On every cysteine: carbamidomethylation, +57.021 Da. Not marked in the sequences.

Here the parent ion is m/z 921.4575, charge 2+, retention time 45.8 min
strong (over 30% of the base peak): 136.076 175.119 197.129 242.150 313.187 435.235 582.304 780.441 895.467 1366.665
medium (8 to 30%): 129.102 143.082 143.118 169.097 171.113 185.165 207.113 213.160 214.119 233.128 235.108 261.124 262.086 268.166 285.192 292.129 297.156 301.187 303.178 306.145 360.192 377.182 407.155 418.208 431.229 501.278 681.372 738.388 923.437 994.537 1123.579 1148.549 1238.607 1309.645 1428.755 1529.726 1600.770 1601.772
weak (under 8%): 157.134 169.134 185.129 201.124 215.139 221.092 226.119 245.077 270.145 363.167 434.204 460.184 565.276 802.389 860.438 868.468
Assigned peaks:
175.12  y1 +R
435.24  y3 +PY
582.30  y4 +F
681.37  y5 +V
780.44  y6 +V
895.47  y7 +D
994.54  y8 +V
1123.58  y9 +E
1238.61  y10 +D
1309.65  y11 +A
1366.67  y12 +G
1529.73  y13 +Y
1600.77  y14 +A
143.08  b2 +AA
242.15  b3 +V
313.19  b4 +A
418.21  y3-NH3
565.28  y4-NH3
285.19  a4
143.12  internal-AV-CO
171.11  internal-AV
207.11  internal-AY-CO
221.09  internal-YG
233.13  internal-PY-CO
235.11  internal-AY
245.08  internal-DE
261.12  internal-PY
292.13  internal-AYG
363.17  internal-AYGA
407.16  internal-YGAD
136.08  immonium Y
1601.77  y14 M+1
Assignment: AAVAYGADEVDVVFPYR
Estimated probability: 99%
Mods: none
Molecular formula: C85H124N20O26
Monoisotopic mass: 1840.8996 Da
Error: +0.5 ppm
Protein: Deoxyribose-phosphate aldolase (deoC, B6ENG3)
Species: Aliivibrio salmonicida

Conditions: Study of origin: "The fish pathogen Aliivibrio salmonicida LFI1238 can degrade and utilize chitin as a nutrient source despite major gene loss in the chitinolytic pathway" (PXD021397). Species: Aliivibrio salmonicida LFI1238. Experimental condition: strain: LFI1238; medium: minimal medium with 1% beta-chitin as sole carbon source; time: mid-exponential phase. Digestion protease: trypsin. For these measurements the instrument was Q Exactive and fragmentation was done by HCD.